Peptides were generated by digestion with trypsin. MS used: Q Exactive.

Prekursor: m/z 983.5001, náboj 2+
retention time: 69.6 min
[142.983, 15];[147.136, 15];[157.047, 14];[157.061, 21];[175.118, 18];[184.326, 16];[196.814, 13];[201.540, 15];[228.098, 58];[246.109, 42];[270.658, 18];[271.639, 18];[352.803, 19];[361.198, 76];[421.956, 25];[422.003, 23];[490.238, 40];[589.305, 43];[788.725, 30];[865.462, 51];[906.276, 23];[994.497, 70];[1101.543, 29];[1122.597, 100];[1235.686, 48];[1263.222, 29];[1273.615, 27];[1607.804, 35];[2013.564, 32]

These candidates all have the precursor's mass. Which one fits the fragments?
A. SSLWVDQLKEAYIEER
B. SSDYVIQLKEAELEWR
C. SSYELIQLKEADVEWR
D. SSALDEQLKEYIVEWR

D, peptide SSALDEQLKEYIVEWR.

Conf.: 99%
Annotation: 157.06 is b(2)-H2O, 175.12 is y(1), 228.10 is b(3)-H2O, 246.11 is b(3), 361.20 is y(2), 490.24 is y(3), 589.31 is y(4), 865.46 is y(6), 994.50 is y(7), 1101.54 is b(10), 1122.60 is y(8), 1235.69 is y(9), 1607.80 is y(12)